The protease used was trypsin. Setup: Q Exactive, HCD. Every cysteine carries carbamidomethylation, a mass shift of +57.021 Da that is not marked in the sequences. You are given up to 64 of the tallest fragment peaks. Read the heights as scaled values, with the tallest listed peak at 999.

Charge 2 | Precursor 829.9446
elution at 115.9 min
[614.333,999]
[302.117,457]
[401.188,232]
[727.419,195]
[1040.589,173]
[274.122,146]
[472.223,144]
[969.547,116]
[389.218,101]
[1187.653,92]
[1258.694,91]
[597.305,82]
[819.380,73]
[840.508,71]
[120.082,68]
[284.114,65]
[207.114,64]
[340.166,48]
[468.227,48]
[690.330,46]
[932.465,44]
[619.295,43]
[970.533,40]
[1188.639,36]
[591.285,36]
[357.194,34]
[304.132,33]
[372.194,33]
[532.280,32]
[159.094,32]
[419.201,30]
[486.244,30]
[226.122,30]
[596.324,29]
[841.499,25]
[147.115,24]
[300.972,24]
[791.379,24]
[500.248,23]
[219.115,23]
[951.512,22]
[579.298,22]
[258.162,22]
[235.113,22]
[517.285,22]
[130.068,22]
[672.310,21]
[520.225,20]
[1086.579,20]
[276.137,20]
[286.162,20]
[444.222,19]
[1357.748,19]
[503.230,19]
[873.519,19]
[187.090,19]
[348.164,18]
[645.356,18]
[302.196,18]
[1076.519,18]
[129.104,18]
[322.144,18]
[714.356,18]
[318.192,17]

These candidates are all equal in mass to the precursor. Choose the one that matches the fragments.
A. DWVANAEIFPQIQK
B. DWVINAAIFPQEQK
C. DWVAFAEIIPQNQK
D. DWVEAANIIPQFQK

Answer C: DWVAFAEIIPQNQK. A count of matched b and y ions gives 8 for A, 6 for B, 17 for C and 7 for D.

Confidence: 99%
Assignments: 120.082 -> Imm-F, 129.104 -> y1-H2O, 147.115 -> y1, 159.094 -> Imm-W, 219.115 -> internal AF, 226.122 -> internal PQ, 274.122 -> a2, 302.117 -> b2, 340.166 -> internal PQN, 357.194 -> internal WVA, 372.194 -> y3-NH3, 389.218 -> y3, 401.188 -> b3, 468.227 -> internal PQNQ, 472.223 -> b4, 500.248 -> y4-NH3, 517.285 -> y4, 597.305 -> y5-NH3, 614.333 -> y5, 619.295 -> b5, 690.330 -> b6, 727.419 -> y6, 791.379 -> a7, 819.380 -> b7, 840.508 -> y7, 932.465 -> b8, 969.547 -> y8, 1040.589 -> y9, 1187.653 -> y10, 1258.694 -> y11, 1357.748 -> y12